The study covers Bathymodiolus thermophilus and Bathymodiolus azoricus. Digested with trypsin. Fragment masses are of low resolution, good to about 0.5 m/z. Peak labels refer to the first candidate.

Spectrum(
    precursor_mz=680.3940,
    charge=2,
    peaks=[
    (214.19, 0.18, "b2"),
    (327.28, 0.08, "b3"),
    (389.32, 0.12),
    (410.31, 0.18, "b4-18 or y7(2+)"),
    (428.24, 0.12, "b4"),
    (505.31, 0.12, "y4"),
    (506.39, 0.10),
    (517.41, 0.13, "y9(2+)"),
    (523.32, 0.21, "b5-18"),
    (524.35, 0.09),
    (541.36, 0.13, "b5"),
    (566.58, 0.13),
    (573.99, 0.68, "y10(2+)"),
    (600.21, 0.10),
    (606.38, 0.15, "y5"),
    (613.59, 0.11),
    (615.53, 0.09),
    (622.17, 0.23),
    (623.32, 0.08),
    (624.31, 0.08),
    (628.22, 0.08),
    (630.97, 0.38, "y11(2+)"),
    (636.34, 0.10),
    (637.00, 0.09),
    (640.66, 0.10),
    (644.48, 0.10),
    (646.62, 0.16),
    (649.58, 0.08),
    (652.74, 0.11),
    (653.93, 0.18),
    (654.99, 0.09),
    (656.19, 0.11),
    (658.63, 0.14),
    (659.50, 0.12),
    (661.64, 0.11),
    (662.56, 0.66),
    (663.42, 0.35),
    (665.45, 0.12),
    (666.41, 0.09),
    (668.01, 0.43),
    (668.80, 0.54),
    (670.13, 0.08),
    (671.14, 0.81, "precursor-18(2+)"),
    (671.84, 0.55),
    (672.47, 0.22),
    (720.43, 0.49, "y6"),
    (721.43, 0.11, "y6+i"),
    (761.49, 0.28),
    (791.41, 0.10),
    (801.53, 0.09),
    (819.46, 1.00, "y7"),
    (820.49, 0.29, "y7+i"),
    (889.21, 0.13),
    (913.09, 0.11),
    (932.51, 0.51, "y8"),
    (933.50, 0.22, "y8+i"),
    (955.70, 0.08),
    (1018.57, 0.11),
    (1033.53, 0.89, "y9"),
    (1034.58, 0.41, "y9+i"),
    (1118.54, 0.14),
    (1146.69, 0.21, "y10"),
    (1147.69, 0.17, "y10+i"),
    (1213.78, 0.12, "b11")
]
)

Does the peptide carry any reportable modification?
Modifications to report: none.

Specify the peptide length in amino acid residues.
Its length is 12 residues.

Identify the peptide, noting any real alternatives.
VNITIVNTTKEK
Posterior probability: 99%

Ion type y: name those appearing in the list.
y4, y5, y6, y7, y8, y9, y10 and y11.